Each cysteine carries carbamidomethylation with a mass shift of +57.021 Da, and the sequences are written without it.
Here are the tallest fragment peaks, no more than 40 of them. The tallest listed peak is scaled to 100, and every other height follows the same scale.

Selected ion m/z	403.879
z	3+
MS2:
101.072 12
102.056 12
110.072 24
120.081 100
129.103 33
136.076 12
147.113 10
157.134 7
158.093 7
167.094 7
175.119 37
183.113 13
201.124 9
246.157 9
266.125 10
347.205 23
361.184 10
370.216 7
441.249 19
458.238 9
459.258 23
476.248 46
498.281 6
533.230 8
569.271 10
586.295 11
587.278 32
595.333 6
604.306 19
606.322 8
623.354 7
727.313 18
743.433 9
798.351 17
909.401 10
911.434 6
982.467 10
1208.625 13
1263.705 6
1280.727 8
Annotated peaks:
| m/z | ion |
|---|---|
| 175.12 | y1 +R |
| 246.16 | y2 +A |
| 347.21 | y3 +T |
| 476.25 | y4 +E |
| 604.31 | y5 +Q |
| 361.18 | y10+++ |
| 459.26 | b5 |
| 606.32 | b6 +F |
| 158.09 | y1-NH3 |
| 458.24 | y4-H2O |
| 586.30 | y5-H2O |
| 587.28 | y5-NH3 |
| 183.11 | b2-NH3 |
| 441.25 | b5-H2O |
| 101.07 | Imm-Q |
| 102.06 | Imm-E |
| 120.08 | Imm-F |
Best hit: KATASFQETAR
How sure: 99%
Mods: none; Monoisotopic mass: 1208.6149 Da; Neutral mass: 1208.615 Da; Order not shown by the fragments: A2-S5

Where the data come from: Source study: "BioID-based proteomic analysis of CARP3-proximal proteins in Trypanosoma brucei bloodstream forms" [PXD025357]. Taxon: Trypanosoma brucei. Cleavage enzyme: trypsin. MS used: Q Exactive. Processing: isotope clusters collapsed and converted to charge 1; other peaks left as measured.